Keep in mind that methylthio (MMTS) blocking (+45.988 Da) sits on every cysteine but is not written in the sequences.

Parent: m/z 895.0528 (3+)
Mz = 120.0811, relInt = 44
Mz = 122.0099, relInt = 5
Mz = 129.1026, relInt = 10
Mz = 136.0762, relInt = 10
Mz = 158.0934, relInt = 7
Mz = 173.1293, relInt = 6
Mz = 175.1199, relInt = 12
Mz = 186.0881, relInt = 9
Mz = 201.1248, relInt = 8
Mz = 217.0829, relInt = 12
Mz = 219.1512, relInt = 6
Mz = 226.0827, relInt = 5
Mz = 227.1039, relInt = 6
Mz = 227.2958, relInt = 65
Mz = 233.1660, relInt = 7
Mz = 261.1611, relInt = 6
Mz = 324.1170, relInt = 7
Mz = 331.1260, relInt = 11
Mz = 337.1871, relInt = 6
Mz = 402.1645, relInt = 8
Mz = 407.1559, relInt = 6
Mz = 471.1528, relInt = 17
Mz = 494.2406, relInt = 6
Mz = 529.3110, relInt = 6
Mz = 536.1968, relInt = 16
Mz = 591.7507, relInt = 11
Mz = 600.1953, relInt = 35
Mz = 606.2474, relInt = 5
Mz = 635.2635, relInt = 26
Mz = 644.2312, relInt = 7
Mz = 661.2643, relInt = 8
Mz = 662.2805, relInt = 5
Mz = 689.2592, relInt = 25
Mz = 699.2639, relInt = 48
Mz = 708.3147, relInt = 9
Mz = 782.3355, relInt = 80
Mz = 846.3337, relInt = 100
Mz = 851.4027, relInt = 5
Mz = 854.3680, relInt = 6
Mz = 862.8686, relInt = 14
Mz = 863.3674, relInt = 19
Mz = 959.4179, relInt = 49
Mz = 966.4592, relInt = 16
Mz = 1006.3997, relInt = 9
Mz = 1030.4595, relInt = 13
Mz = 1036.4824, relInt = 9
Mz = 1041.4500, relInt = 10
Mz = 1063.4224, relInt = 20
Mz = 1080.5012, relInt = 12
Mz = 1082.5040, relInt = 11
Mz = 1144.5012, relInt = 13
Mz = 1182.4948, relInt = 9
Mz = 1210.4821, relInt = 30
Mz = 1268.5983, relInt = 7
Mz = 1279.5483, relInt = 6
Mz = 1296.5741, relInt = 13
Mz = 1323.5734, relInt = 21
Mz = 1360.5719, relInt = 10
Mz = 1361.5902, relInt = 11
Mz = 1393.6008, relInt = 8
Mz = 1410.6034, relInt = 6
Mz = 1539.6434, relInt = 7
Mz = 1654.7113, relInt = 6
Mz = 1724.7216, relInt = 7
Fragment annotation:
- 175.1199: y1
- 324.1170: y2
- 471.1528: y3
- 600.1953: y4
- 699.2639: y5
- 846.3337: y6
- 959.4179: y7
- 1030.4595: y8
- 1144.5012: y9
- 1360.5719: y11
- 689.2592: b6
- 1006.3997: b9
- 1063.4224: b10
- 1210.4821: b11
- 1323.5734: b12
- 1410.6034: b13
- 1539.6434: b14
- 1724.7216: b16
- 862.8686: b16 2+
- 158.0934: y1-NH3
- 407.1559: y3-CH4SO
- 536.1968: y4-CH4SO
- 635.2635: y5-CH4SO
- 782.3355: y6-CH4SO
- 966.4592: y8-CH4SO
- 1080.5012: y9-CH4SO
- 1296.5741: y11-CH4SO
- 661.2643: a6
- 1182.4948: a11
- 173.1293: int. LS-CO
- 186.0881: int. NA
- 201.1248: int. LS
- 217.0829: int. SE
- 233.1660: int. FL-CO
- 261.1611: int. FL
- 331.1260: int. SEN
- 402.1645: int. SENA
- 120.0811: imm(F)
- 136.0762: imm(Y)
- 863.3674: b16 2+ M+1
Potential peptides:
#1 GCTMLHPGYGFLSENALFVEM[+15.9949]CR	fairly confident, 90%
Modified residues: oxidation on M21
Molecular formula: C115H175N29O33S6
Error: +5.0 ppm
Bond coverage: 15 of 22
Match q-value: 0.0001
Precursor neutral mass: 2682.137 Da

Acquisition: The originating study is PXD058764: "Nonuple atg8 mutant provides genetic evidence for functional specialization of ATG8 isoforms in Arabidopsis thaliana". Derived from Arabidopsis thaliana. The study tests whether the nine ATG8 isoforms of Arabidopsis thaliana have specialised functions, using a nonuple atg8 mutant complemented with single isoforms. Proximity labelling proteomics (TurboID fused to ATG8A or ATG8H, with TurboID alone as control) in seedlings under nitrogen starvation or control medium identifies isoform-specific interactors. Sample details: strain: Col-0; material: seedlings, 7-day-old; extract: streptavidin pull-down of biotinylated proteins, on-bead trypsin digest. The peptides come from proteins digested with trypsin. Fragment spectra were generated by HCD and measured on Orbitrap Exploris 480.